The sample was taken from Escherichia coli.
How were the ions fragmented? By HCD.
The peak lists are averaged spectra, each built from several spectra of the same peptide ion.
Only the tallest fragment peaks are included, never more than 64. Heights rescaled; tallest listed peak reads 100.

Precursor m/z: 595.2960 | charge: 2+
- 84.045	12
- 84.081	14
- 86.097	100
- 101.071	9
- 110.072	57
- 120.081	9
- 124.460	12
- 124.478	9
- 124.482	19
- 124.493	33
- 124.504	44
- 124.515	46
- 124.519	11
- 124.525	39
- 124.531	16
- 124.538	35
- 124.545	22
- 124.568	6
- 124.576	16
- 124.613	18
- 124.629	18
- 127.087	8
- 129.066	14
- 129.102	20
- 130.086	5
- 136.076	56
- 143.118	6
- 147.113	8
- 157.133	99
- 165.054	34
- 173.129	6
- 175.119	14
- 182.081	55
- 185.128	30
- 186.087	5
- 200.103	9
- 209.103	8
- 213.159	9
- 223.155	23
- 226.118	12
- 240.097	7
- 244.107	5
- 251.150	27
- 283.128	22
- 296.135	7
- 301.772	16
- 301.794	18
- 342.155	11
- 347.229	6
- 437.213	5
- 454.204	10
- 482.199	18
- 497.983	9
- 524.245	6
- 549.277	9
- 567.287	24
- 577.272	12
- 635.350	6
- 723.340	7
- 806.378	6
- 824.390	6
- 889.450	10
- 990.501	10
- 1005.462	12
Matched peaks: 182.081 y1 | 283.128 y2 | 1005.462 y10 | 185.128 b2 | 635.350 b6 | 889.450 b10-H2O | 990.501 b11-H2O | 157.133 a2 | 437.213 internal-ELHG | 84.045 imm E-H2O | 86.097 imm L/I | 110.072 imm H | 136.076 imm Y
Best match: AIAELHGGSATY - 0.90
Mods: none
Calculated monoisotopic mass: 1188.5775 Da
Explained intensity: 38%
Bond coverage: 4 of 11
Protein: Sensor histidine kinase HprS (hprS, P76339)
Position in protein: 424-435
Species: Escherichia coli
Residues the ladder does not order: A1-I2, A3-H6, G7-A10